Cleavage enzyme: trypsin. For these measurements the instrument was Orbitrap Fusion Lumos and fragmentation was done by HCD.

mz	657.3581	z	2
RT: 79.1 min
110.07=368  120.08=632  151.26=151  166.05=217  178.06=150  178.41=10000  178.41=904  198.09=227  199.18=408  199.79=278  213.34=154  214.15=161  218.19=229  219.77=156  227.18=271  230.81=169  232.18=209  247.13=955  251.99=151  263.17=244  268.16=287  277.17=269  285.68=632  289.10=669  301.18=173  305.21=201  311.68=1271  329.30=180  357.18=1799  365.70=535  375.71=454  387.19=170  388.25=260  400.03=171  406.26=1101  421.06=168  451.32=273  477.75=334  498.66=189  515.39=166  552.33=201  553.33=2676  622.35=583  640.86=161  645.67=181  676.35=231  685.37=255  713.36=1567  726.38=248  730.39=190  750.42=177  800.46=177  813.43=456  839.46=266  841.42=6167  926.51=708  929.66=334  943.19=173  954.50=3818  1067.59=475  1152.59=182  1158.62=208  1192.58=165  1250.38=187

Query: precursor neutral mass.
M = (m/z − 1.00728) × 2 = 1312.702 Da.

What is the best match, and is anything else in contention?
[+304.2071]-TFC[+57.0215]QLILD, 99%

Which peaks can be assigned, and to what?
120.08 -> Imm-F, 247.13 -> y2, 305.21 -> tag ion, 406.26 -> b1, 553.33 -> b2, 685.37 -> a3, 713.36 -> b3, 813.43 -> a4, 841.42 -> b4, 926.51 -> a5, 954.50 -> b5, 1067.59 -> b6